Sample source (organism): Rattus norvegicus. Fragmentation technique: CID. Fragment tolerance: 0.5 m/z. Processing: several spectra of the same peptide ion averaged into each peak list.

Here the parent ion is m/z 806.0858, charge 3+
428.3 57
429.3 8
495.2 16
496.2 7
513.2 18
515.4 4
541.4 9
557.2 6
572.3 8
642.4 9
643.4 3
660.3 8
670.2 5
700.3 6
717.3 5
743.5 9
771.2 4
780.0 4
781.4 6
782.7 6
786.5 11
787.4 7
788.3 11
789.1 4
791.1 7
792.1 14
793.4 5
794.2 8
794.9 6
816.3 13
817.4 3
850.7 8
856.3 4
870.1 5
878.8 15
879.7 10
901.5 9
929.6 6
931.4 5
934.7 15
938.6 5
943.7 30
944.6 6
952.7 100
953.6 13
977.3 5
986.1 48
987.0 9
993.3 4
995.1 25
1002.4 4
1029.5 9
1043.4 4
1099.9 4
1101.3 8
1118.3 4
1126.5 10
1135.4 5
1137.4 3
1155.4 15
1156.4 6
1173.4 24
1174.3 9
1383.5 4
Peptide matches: {"AIQTVFGVDPDMIQDGSTIPIAK": "99%"}
Modified residues: none
Formula: C107H174N26O35S
Theoretical neutral mass: 2415.2356 Da
From protein: Beta-Ala-His dipeptidase (Cndp1, Q66HG3)
Position in protein: 408-430
Taxon: Rattus norvegicus
Residues the ladder does not order: I2-V5, V8-D9, P10-I13, G16-S17, P20-K23
Assignments: 428.3 (y4); 541.4 (y5); 642.4 (y6); 786.5 (y8); 901.5 (y9); 1029.5 (y10); 743.5 (y14(2+)); 952.7 (y18(2+)); 1173.4 (y22(2+)); 513.2 (b5); 660.3 (b6); 717.3 (b7); 931.4 (b9); 938.6 (b18(2+)); 995.1 (b19(2+)); 792.1 (y15-18(2+)); 943.7 (y18-18(2+)); 495.2 (b5-18); 986.1 (b19-18(2+)); 816.3 (b15(2+) or b8); 878.8 (y17(2+) or b17-18(2+)); 1126.5 (b11-17 or b22-18(2+)); 429.3 (y4 isotope); 787.4 (y8 isotope)